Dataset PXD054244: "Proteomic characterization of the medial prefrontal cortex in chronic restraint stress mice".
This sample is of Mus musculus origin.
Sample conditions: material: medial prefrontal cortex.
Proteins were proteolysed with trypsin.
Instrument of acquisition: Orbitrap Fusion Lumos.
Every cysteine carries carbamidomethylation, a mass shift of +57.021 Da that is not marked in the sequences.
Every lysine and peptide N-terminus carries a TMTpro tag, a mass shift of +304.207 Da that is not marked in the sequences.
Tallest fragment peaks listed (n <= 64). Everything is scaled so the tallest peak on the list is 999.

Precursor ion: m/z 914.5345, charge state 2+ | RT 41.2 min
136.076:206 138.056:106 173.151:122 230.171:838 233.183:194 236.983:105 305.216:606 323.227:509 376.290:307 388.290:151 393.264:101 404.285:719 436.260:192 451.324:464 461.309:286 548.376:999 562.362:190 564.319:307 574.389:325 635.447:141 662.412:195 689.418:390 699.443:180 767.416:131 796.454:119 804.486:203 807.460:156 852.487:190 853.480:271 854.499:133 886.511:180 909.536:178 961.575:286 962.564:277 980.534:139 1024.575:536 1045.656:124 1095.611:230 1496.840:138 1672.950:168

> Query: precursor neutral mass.
1827.054 Da, the result of (m/z minus 1.00728) times 2.

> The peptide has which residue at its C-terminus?
K, lysine.

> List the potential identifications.
VGTFSLDAANPK - 0.99

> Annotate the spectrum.
m/z 305.216: tag ion
m/z 376.290: a1+
m/z 404.285: b1+
m/z 451.324: y1+
m/z 461.309: b2+
m/z 548.376: y2+
m/z 562.362: b3+
m/z 662.412: y3+
m/z 796.454: b5+
m/z 804.486: y5+
m/z 909.536: b6+
m/z 1024.575: b7+
m/z 1095.611: b8+